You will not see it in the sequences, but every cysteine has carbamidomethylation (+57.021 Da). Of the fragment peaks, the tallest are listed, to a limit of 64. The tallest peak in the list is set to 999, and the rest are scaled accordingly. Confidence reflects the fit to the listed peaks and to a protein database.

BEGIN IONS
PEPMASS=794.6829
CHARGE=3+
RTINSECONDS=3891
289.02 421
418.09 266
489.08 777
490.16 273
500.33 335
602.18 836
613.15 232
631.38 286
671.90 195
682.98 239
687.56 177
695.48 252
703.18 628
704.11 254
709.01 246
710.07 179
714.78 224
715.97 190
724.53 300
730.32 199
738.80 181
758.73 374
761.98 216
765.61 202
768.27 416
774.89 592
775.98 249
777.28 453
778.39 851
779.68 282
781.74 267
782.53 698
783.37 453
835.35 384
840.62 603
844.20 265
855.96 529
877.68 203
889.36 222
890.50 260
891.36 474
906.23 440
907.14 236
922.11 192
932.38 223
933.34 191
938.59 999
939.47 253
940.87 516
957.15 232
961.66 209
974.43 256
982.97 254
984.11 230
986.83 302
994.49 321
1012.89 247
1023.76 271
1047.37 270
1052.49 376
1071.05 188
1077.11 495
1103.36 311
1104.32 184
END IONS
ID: M[+15.9949]VFDYYASGAEDQWTLAENR
Estimated probability: 80%
Alternative assignments: MVYDYYASGAEDQWTLAENR - 10%
Observed mass: 2381.027 Da
Fragment annotation, taking the likeliest candidate: 289.02 is y2; 418.09 is y3; 489.08 is y4; 490.16 is y4 13C; 602.18 is y5; 631.38 is y10 2+; 695.48 is y12 2+; 703.18 is y6; 704.11 is y6 13C; 738.80 is y13 2+; 835.35 is b6; 840.62 is b14 2+; 855.96 is y15 2+; 889.36 is y7; 891.36 is b15 2+; 906.23 is b7; 907.14 is b7 13C; 982.97 is b17 2+; 1047.37 is b18 2+

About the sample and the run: Protease used: trypsin. The fragmentation method was CID. The fragment scans are low resolution (about ±0.5 m/z).